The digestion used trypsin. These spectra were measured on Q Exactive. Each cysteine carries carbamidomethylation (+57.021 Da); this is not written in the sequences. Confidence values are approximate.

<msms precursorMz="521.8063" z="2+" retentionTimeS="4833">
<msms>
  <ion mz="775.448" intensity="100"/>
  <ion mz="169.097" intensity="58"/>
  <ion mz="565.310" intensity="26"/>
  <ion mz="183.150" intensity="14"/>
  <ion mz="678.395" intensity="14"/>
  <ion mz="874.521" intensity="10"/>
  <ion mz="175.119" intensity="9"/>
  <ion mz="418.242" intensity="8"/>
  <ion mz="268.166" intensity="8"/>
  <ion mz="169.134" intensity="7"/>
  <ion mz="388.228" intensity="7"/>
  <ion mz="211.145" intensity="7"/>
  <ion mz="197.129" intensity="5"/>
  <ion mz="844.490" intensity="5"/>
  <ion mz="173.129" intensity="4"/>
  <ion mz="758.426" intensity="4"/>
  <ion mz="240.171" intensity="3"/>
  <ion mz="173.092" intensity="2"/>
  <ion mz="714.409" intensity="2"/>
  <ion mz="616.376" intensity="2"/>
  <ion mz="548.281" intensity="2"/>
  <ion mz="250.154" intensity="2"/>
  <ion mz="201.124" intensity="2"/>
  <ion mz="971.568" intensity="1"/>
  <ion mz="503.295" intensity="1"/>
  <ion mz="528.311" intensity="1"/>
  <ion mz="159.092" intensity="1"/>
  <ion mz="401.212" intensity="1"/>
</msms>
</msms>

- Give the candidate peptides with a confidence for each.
  APVPLFGSVR (0.99)

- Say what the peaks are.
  {"y1 +R": 175.12, "y4 +GSV": 418.24, "y5 +F": 565.31, "y6 +L": 678.40, "y7 +P": 775.45, "y7++": 388.23, "y8 +V": 874.52, "y9 +P": 971.57, "b2 +AP": 169.10, "b3 +V": 268.17, "y4-NH3": 401.21, "y5-NH3": 548.28, "y7-NH3": 758.43, "b3-H2O": 250.15, "a3": 240.17, "internal-PV-CO": 169.13, "internal-PL-CO": 183.15, "internal-PV": 197.13, "internal-PL": 211.15}

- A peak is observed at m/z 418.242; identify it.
  m/z 418.242: y4, the last 4 residues (GSVR), charge 1+.